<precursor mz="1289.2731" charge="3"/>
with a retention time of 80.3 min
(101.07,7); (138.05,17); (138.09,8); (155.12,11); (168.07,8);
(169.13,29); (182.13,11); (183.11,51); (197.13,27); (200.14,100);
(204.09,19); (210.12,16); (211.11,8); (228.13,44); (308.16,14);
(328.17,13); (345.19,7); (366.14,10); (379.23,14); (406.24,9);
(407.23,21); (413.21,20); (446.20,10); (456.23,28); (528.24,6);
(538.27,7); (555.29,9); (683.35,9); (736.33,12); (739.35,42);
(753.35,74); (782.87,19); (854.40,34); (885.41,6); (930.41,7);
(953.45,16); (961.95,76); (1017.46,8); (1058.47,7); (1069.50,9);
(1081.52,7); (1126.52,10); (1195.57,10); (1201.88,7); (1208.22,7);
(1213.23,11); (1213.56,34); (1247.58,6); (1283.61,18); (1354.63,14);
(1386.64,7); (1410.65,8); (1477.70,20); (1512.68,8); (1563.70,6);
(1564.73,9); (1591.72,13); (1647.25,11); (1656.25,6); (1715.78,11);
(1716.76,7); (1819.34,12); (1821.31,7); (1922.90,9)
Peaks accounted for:
101.07: a1
169.13: VP-28 internal
197.13: VP internal
200.14: a2
210.12: b2-18
211.11: b2-17
228.13: b2
308.16: b3-17
328.17: PVM internal
406.24: b4-18
407.23: b4-17
413.21: y3
446.20: PGGFS internal
456.23: PVMQ internal
528.24: y4
538.27: b5-17
555.29: b5
683.35: b6
736.33: y6-17
739.35: y13^2+
753.35: y6
782.87: y14^2+
854.40: y7
961.95: y18^2+
1017.46: y19-17^2+
1069.50: y20^2+
1081.52: y9
1126.52: y22^2+
1195.57: y10
1213.23: y36^3+
1213.56: y36^3+ M+1
1354.63: y27^2+
1477.70: y13
1512.68: y30^2+
1564.73: y14
1591.72: y32^2+
1647.25: y33-17^2+
1819.34: y36^2+
1922.90: y18
ID: QVPVMQGTGMQGASIQGGSQPGGFSPGQNQVTPQDHEK as its M+1 isotope, 90%
Modified residues: none; Calculated monoisotopic mass: 3863.7955 Da; Share of listed intensity explained: 74%; Protein: Cleavage stimulation factor subunit 2 (CSTF2, P33240); Residues: 500-537; Measured neutral mass: 3864.797 Da (M+1 peak); Residues whose order the peaks leave open: Q1-V2, P3-M5, G7-T8, G9-Q11, G12-Q16, S19-Q20, P21-F24, P26-Q28, Q30-V31, P33-Q34, H36-K38

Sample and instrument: Sampled organism(s): Homo sapiens. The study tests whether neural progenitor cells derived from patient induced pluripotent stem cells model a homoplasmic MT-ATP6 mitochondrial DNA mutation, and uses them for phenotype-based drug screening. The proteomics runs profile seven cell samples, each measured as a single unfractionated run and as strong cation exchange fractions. Sample conditions: method: strong cation exchange fractionation; extract: strong cation exchange peptide fraction; fraction: SCX fraction 4. enzyme=trypsin. Note that fragmentation was by HCD.